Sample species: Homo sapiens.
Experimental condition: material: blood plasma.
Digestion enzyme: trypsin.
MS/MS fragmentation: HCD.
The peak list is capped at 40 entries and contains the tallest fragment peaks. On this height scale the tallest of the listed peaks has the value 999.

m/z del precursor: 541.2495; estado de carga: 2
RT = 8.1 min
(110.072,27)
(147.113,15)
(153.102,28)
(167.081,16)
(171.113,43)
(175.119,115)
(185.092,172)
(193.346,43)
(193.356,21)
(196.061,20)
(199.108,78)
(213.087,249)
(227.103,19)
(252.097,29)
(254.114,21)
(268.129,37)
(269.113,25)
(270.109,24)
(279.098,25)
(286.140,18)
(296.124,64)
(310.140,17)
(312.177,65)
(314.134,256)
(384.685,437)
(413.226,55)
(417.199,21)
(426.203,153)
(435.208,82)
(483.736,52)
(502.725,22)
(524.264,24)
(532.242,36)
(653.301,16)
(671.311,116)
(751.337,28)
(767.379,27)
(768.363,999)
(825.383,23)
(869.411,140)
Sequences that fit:
* DPTPEQ(deam)THR [99%]
Modifications: deamidation on Q6
Molecular formula: C44H68N14O18
Theoretical neutral mass: 1080.4836 Da
Source protein: Alpha-2-antiplasmin (SERPINF2, P08697)
Location: 73-81
Organism: Homo sapiens
Annotated peaks: 110.072 is H immonium, 171.113 is internal PT-CO, 175.119 is y1+, 185.092 is a2+, 199.108 is internal PT, 213.087 is b2+, 227.103 is internal PE, 286.140 is a3+, 296.124 is b3-H2O+, 312.177 is y2+, 314.134 is b3+, 384.685 is y6++, 413.226 is y3+, 426.203 is y7-H2O++, 435.208 is y7++, 483.736 is y8++, 532.242 is precursor-H2O++, 653.301 is y5-H2O+, 671.311 is y5+, 751.337 is y6-NH3+, 768.363 is y6+, 869.411 is y7+